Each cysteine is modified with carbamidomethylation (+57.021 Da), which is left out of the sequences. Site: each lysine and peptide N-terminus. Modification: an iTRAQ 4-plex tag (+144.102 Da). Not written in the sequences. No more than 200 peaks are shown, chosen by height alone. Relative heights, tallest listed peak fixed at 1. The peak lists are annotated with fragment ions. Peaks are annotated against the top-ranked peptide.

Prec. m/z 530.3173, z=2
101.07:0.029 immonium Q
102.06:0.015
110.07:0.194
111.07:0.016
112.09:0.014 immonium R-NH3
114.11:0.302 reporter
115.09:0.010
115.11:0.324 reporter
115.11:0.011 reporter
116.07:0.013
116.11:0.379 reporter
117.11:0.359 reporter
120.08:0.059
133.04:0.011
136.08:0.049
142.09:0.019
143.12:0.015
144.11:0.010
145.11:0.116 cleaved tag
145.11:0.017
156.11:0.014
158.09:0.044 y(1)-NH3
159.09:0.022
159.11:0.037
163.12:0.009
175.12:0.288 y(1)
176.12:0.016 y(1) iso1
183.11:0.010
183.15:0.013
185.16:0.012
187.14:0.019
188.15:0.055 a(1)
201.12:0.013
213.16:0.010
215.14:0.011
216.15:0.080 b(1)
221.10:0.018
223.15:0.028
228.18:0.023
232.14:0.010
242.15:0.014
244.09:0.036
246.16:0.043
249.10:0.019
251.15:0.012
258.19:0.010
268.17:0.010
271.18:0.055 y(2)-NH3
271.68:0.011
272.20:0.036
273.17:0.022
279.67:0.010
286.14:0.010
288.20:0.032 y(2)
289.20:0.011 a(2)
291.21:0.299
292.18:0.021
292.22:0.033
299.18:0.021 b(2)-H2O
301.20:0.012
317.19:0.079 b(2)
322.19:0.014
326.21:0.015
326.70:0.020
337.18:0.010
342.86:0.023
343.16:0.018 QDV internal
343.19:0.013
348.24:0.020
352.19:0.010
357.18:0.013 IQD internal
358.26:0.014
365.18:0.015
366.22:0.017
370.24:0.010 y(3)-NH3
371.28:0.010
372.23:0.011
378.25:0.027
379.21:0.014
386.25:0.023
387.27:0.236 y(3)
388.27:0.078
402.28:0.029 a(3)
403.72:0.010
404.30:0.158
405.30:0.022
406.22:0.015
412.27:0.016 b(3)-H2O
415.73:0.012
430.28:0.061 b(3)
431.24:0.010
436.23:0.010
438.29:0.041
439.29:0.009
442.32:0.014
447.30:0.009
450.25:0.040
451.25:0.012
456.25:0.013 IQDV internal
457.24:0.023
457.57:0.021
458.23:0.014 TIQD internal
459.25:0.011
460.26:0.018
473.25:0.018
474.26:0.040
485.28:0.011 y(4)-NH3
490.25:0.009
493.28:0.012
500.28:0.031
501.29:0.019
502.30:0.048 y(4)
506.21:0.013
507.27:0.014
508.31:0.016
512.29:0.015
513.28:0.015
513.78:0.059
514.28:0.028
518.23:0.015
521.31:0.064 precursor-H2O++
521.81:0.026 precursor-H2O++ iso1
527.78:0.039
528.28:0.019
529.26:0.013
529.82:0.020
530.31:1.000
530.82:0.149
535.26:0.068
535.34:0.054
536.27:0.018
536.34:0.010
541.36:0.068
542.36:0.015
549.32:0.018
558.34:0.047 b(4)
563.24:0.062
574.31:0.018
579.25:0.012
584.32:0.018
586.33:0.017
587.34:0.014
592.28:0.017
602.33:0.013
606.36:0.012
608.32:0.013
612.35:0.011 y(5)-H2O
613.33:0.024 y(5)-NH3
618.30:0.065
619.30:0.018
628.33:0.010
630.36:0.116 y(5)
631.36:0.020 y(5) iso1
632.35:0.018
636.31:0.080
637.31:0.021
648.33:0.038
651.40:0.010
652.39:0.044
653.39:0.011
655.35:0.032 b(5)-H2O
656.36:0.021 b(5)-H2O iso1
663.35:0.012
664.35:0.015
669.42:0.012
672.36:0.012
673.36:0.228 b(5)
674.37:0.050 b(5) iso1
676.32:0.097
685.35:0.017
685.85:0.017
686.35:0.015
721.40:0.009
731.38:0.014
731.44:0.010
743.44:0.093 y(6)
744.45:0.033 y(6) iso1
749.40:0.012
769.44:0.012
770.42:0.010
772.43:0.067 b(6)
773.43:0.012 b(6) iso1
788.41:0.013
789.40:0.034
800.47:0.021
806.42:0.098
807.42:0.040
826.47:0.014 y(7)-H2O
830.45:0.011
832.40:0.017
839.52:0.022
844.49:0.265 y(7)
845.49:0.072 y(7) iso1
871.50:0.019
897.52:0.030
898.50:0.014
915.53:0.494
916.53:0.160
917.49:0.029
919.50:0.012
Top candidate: ATIQDVLR
Certainty: about even
Could also be: ATLQDVIR, about even
Leucine and isoleucine cannot be told apart here.

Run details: The sample originates from Mus musculus. Experimental condition: material: sperm; itraq mix: Cmtm4 knockout and wild type. Proteins were digested with trypsin. The measurements were made on Q Exactive.